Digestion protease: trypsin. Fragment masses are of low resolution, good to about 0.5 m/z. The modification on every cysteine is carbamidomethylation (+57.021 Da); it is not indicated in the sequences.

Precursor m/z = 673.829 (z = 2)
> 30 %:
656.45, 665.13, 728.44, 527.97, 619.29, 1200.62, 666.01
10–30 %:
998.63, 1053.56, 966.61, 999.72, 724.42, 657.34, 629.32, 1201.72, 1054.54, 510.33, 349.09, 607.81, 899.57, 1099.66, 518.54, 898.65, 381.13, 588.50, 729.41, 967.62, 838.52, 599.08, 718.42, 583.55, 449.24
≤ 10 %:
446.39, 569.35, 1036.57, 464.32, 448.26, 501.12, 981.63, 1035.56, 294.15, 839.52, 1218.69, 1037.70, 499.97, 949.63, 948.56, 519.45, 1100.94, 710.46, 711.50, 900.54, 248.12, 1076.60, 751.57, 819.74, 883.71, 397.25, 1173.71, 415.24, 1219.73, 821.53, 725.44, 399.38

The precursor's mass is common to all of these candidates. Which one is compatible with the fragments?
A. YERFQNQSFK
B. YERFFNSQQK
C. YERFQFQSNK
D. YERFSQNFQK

Answer: A
Matched b and y ions: 11 for A, 6 for B, 9 for C and 6 for D.

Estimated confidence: 0.99
Labelled peaks:
294.15,y(2)
381.13,y(3)
449.24,b(3)
527.97,y(8)++
583.55,y(9)-H2O++
665.13,precursor-H2O++
724.42,b(5)
725.44,b(5) M+1
751.57,y(6)
821.53,b(6)-NH3
838.52,b(6)
839.52,b(6) M+1
898.65,y(7)
948.56,b(7)-H2O
949.63,b(7)-NH3
966.61,b(7)
967.62,b(7) M+1
1035.56,b(8)-H2O
1036.57,b(8)-NH3 or y(8)-H2O
1053.56,b(8)
1200.62,b(9)
1201.72,b(9) M+1